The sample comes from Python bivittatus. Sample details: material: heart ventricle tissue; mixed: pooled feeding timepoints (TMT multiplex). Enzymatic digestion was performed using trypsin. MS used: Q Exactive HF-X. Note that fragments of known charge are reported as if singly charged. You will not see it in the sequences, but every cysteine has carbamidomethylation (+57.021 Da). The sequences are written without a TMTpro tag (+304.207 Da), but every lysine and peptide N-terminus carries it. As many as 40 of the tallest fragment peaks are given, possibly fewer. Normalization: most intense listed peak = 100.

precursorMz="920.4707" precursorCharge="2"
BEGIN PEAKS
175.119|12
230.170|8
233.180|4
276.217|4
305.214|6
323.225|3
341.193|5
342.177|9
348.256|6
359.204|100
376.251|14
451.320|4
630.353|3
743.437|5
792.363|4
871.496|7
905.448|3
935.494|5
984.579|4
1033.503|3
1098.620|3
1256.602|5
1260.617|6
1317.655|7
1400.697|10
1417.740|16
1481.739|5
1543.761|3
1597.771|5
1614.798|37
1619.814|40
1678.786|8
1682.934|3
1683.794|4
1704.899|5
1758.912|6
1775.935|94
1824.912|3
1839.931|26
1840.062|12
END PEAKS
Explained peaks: 175.12 y_1, 359.20 y_3, 792.36 y_7, 905.45 y_8, 1033.50 y_9, 1317.66 y_12, 376.25 b_1, 935.49 b_6, 1481.74 b_11, 341.19 y_3-18, 342.18 y_3-17, 1400.70 y_13-64, 630.35 b_4-64, 743.44 b_5-64, 871.50 b_6-64, 984.58 b_7-64, 1098.62 b_8-64, 1417.74 b_11-64, 348.26 a_1, 1839.93 p, 305.21 intact tag
Interpretation: AM(ox)GNLQINFGDPSR, secure, 99%
Modifications: oxidation on M2; Matched intensity: 50%; Order taken from the database: G3-L5, N8-D11, P12-S13